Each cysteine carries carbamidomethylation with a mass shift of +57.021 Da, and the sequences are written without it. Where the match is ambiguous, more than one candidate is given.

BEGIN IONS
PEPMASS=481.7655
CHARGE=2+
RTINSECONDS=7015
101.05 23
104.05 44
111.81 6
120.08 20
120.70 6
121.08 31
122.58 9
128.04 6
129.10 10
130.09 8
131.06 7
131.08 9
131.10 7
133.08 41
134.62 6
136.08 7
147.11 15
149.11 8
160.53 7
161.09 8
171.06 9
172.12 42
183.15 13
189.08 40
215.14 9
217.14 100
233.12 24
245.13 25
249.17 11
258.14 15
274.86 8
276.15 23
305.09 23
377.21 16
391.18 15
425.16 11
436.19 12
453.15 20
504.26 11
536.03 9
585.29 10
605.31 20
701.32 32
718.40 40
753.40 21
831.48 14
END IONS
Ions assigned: imm. M at 104.05, y1-H2O at 129.10, y1-NH3 at 130.09, y1 at 147.11, a2 at 217.14, b2 at 245.13, y2-H2O at 258.14, y2 at 276.15, y3 at 391.18, y4 at 504.26, y5 at 605.31, y6 at 718.40, y7 at 831.48
Interpretation: MLLTLDEK, 99%
Modifications: none
Calculated monoisotopic mass: 961.5154 Da
Error: +1.1 ppm
Intensity explained: 40%
Bonds covered: 7 of 7
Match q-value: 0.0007
Neutral mass: 961.516 Da

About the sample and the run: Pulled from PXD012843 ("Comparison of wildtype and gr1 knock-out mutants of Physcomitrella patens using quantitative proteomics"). Sample from Physcomitrium patens. Recorded for this sample: material: protonema; treatment: high light; time: 1 h; mixed genotypes: wild type background (plastid roGFP2 sensor line) and gr1 knockout. Protease for the digest: trypsin. Tandem mass spectra were obtained on Q Exactive by means of HCD fragmentation.